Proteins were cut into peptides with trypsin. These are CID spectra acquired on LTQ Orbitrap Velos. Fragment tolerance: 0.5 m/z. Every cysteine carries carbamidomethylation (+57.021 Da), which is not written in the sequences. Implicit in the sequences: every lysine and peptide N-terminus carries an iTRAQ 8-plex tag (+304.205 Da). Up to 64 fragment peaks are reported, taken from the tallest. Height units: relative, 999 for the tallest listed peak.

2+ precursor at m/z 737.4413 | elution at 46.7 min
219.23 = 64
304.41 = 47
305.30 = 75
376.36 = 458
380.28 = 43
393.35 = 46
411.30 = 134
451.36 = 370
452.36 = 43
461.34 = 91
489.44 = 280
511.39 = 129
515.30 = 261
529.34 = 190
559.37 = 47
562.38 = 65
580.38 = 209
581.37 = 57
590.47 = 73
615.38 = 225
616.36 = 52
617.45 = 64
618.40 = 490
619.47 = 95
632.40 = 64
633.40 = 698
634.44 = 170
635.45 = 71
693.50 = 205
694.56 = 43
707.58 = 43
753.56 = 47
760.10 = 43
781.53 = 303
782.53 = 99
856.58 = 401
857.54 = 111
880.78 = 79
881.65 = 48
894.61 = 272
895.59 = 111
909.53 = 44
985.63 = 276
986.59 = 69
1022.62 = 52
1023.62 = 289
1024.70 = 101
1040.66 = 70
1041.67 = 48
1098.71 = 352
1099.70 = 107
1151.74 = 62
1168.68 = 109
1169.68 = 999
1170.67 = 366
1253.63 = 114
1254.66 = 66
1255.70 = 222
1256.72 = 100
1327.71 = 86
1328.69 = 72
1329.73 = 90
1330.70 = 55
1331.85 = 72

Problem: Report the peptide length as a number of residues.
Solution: Residues: 7.

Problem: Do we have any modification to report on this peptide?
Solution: Nope.

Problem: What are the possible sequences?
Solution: ALEYIEK
Match probability: 99%

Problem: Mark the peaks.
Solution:
| m/z | ion |
|---|---|
| 376.36 | b1 |
| 451.36 | y1 |
| 452.36 | y1 isotope |
| 461.34 | a2 |
| 489.44 | b2 |
| 562.38 | y2-18 |
| 580.38 | y2 |
| 581.37 | y2 isotope |
| 590.47 | a3 |
| 618.40 | b3 |
| 619.47 | b3 isotope |
| 693.50 | y3 |
| 694.56 | y3 isotope |
| 753.56 | a4 |
| 781.53 | b4 |
| 782.53 | b4 isotope |
| 856.58 | y4 |
| 857.54 | y4 isotope |
| 894.61 | b5 |
| 895.59 | b5 isotope |
| 985.63 | y5 |
| 986.59 | y5 isotope |
| 1023.62 | b6 |
| 1024.70 | b6 isotope |
| 1098.71 | y6 |
| 1099.70 | y6 isotope |

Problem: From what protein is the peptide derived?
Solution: Secretogranin-2 (Scg2, P10362, Rattus norvegicus), residues 58 to 64.

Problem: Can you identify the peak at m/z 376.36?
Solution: At m/z 376.36: b1, corresponding to the first residue (A), charge 1+.

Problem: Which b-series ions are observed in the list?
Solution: b1, b2, b3, b4, b5 and b6.

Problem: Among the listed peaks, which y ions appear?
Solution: y1, y2, y3, y4, y5 and y6.